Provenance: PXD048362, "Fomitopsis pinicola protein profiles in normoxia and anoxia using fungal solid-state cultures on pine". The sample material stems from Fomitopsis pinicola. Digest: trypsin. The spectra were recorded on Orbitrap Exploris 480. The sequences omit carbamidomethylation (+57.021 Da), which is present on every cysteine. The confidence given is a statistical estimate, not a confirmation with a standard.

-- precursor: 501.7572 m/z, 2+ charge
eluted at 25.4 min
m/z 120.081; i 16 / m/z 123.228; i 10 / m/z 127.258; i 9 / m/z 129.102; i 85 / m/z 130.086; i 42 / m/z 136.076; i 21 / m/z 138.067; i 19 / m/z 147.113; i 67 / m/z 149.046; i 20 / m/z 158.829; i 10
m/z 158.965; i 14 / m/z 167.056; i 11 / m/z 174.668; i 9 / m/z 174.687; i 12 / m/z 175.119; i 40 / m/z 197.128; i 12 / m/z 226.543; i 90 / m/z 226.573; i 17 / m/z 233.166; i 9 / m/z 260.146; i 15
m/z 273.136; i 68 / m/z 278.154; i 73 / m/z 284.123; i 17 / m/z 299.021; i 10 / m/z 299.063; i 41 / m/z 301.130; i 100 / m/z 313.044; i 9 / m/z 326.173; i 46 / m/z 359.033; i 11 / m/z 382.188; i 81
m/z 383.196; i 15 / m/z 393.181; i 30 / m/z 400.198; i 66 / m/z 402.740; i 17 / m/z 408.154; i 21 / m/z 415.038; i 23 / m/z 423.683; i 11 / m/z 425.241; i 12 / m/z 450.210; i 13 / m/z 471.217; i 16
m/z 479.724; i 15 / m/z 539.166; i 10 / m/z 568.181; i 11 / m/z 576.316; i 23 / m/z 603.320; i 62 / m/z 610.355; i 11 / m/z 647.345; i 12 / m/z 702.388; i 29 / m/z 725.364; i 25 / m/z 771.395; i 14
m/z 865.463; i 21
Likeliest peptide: HYVPIDMK - 99%
PTMs: none
Elemental formula: C46H71N11O12S
Precursor mass error: -0.6 ppm
Explained intensity: 58%
Bonds covered: 5 of 7
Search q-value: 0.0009
Peak identities:
- y1, 147.113
- y2, 278.154
- y3, 393.181
- y5, 603.320
- y6, 702.388
- b2, 301.130
- b3, 400.198
- b6, 725.364
- y1-H2O, 129.102
- y1-NH3, 130.086
- y2-H2O, 260.146
- b3-H2O, 382.188
- a2, 273.136
- int VP, 197.128
- int PID, 326.173
- int VPID, 425.241
- imm. Y, 136.076